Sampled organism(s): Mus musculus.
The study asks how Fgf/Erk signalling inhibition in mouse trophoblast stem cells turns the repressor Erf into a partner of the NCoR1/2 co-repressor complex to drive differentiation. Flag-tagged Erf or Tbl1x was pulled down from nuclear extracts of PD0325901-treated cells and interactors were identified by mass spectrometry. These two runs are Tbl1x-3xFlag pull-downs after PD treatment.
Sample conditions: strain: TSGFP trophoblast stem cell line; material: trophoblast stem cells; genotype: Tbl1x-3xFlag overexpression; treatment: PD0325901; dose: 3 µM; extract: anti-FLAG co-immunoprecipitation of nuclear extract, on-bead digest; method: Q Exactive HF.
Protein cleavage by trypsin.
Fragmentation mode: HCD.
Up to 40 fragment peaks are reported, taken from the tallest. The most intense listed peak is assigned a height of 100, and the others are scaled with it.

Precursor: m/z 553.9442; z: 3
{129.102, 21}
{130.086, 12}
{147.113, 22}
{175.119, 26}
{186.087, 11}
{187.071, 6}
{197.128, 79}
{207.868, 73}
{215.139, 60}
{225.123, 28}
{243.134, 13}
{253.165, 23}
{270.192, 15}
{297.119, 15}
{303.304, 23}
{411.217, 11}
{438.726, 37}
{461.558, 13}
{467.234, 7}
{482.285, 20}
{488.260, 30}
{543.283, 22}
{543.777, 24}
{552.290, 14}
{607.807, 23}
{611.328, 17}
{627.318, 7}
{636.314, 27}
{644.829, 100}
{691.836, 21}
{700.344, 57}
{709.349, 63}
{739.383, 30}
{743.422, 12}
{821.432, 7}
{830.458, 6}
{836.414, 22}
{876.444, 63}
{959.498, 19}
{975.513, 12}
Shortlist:
* ELEGQQVHQEGHLR: very strong
Modifications: none
Chemical formula: C69H110N24O24
Monoisotopic mass: 1658.8125 Da
Mass error: -1.0 ppm
Bonds covered: 9 of 13
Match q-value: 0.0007
From protein: Zinc finger protein 568 (Znf568, E9PYI1)
Protein positions: 239-252
Organism: Mus musculus
Residues whose order the peaks leave open: E1-L2, G4-Q5, G11-L13
Fragment matches:
{129.102, 21} (?)
{130.086, 12} (?)
{147.113, 22} (?)
{175.119, 26} (y1)
{186.087, 11} (internal GQ)
{187.071, 6} (internal EG)
{197.128, 79} (?)
{207.868, 73} (?)
{215.139, 60} (a2)
{225.123, 28} (b2-H2O)
{243.134, 13} (b2)
{253.165, 23} (?)
{270.192, 15} (y2-H2O)
{297.119, 15} (?)
{303.304, 23} (?)
{411.217, 11} (?)
{438.726, 37} (y7²⁺)
{461.558, 13} (?)
{467.234, 7} (?)
{482.285, 20} (y4)
{488.260, 30} (y8²⁺)
{543.283, 22} (y9-H2O²⁺)
{543.777, 24} (y9-NH3²⁺)
{552.290, 14} (y9²⁺)
{607.807, 23} (y10-NH3²⁺)
{611.328, 17} (y5)
{627.318, 7} (?)
{636.314, 27} (y11-NH3²⁺)
{644.829, 100} (y11²⁺)
{691.836, 21} (?)
{700.344, 57} (y12-H2O²⁺)
{709.349, 63} (y12²⁺)
{739.383, 30} (y6)
{743.422, 12} (?)
{821.432, 7} (?)
{830.458, 6} (?)
{836.414, 22} (?)
{876.444, 63} (y7)
{959.498, 19} (?)
{975.513, 12} (y8)